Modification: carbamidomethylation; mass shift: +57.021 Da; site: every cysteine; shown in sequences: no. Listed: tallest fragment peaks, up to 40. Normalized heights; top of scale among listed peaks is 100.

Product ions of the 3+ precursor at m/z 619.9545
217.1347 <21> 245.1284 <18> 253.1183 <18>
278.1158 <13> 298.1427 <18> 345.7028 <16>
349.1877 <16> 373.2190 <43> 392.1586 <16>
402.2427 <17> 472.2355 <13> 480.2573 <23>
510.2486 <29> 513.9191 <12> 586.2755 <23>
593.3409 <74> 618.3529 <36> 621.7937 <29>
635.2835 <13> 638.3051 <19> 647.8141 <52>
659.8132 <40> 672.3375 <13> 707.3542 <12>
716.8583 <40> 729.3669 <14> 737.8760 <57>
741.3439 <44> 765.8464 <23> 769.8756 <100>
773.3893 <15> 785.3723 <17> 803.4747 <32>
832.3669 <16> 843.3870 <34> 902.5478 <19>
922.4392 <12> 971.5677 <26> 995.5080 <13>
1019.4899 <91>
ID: ATGFYNNAPHFCFVGR - 0.90
Calculated monoisotopic mass: 1856.8417 Da
Cleavages seen: 7 of 15
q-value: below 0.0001
Residues whose order the peaks leave open: A1-T2, G3-F4, N6-A8, C12-R16
Peak annotations: 392.1586 = int. YNN, 510.2486 = y_8²⁺, 638.3051 = y_5, 659.8132 = y_11²⁺, 741.3439 = y_12²⁺, 785.3723 = y_6, 843.3870 = y_14²⁺, 922.4392 = y_7, 1019.4899 = y_8

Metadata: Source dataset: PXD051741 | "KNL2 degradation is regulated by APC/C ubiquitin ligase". This one is from Arabidopsis thaliana. The sample: extract: IgG bead affinity purification, in-gel tryptic digest. Digestion was done with trypsin. Instrument for these spectra: maXis.